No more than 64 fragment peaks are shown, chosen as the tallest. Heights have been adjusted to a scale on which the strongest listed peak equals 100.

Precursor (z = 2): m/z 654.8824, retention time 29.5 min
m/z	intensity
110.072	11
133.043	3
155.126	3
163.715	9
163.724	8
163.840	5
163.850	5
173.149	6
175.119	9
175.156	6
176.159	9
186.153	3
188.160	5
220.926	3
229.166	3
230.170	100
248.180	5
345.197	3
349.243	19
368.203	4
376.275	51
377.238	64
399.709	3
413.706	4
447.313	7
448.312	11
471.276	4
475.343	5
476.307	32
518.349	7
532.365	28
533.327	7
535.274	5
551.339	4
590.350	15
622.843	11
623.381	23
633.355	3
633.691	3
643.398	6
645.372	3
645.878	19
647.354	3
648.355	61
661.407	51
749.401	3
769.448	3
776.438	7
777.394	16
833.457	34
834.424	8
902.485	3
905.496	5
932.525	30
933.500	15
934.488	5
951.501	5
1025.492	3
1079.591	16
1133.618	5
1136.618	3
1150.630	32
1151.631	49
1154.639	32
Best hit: [TMT6plex]-FVGDEGVK[TMT6plex]
Match probability: 0.99
Mods: a TMT 6/10/11-plex tag on the N-terminus and a TMT 6/10/11-plex tag on K8
Elemental formula: C54[13C]8H99N11[15N]2O17
Theoretical neutral mass: 1307.7491 Da
Mass error: +0.9 ppm
Backbone bonds with an ion: 7 of 7
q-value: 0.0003
Precursor neutral mass: 1307.750 Da
Peak assignments:
mz,ion
230.170,cleaved tag
377.238,b1
648.355,b4
661.407,y4
376.275,y1
833.457,y6
476.307,b2
932.525,y7
532.365,y3
349.243,a1
645.878,precursor-18^2+
777.394,b5
448.312,a2
834.424,b6
776.438,y5
533.327,b3
643.398,y4-18
475.343,y2
749.401,a5

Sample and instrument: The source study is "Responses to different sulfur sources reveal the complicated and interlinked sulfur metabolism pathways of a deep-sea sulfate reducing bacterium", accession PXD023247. Sample organism: Oceanidesulfovibrio marinus. Sample conditions: run type: fraction series; strain: CS1; material: cells. Proteins were proteolysed with trypsin. The peptide ions were fragmented by HCD; the mass spectrometer was Q Exactive Plus.